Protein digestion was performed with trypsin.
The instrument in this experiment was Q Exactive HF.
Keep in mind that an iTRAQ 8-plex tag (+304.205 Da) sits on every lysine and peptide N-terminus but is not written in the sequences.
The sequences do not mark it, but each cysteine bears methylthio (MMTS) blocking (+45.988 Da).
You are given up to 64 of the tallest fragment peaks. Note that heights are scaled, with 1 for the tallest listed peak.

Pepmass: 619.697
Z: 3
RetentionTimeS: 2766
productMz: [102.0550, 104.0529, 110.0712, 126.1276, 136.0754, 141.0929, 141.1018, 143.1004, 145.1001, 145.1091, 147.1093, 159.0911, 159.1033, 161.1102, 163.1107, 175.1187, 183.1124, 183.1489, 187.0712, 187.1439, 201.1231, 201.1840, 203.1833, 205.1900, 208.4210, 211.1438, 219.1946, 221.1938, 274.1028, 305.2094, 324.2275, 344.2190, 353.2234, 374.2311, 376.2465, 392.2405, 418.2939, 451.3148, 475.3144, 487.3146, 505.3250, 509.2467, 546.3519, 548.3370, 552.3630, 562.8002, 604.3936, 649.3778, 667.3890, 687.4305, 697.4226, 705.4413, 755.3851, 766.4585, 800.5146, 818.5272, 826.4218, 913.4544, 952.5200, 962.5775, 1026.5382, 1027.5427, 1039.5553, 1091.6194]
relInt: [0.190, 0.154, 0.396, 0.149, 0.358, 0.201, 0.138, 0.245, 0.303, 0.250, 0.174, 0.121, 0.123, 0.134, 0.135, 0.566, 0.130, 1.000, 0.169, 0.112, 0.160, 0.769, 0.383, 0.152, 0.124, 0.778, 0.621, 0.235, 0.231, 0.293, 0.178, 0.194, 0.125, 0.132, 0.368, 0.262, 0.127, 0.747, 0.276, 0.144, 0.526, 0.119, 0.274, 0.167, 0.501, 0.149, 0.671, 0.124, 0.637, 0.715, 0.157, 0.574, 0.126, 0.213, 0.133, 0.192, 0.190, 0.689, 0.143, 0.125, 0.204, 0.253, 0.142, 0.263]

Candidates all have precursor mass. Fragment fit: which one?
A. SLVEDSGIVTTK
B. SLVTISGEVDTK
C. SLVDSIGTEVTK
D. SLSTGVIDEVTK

Answer: B
How many b and y ions does each candidate match? 5 for A, 13 for B, 5 for C and 5 for D.

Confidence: firm
Marked peaks:
y1 451.3148
y2 552.3630
y3 667.3890
y4 766.4585
y6 952.5200
y7 1039.5553
b1 392.2405
b2 505.3250
b3 604.3936
b4 705.4413
b5 818.5272
b7 962.5775
b8 1091.6194
y3-H2O 649.3778
b2-H2O 487.3146
b4-H2O 687.4305
b5-H2O 800.5146
internal SGE 274.1028
imm. E 102.0550
cleaved tag 305.2094